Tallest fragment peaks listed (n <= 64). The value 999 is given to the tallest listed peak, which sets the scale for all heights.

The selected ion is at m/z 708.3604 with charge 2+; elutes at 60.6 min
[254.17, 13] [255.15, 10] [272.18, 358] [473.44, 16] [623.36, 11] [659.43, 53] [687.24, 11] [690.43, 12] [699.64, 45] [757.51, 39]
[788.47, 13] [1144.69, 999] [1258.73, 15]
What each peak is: 272.18: y2, 659.43: b3, 699.64: parent-H2O++, 757.51: y6, 788.47: b4, 1144.69: b7
ID: (tmt)-QWDEQLDPR - 90%
Modified residues: a TMT 6/10/11-plex tag on the N-terminus
Intensity explained: 94%
Bond coverage: 3 of 8
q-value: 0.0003
Precursor neutral mass: 1414.706 Da

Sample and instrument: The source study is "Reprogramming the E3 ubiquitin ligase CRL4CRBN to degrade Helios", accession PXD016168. Biological source: Homo sapiens. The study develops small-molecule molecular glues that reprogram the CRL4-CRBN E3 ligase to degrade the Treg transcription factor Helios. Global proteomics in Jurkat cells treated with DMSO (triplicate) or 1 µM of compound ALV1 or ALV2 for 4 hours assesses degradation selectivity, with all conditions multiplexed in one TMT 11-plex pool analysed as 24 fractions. Recorded for this sample: run type: fraction series; strain: Jurkat; material: cells; health: T-cell acute lymphoblastic leukemia cell line; time: 4 hours; tmt channels: vehicle (DMSO) x3, ALV1 1 µM, ALV2 1 µM; fraction: 18. Protease used: trypsin. Fragment spectra were generated by CID and measured on Orbitrap Fusion Lumos. Fragment m/z values are accurate only to about 0.5.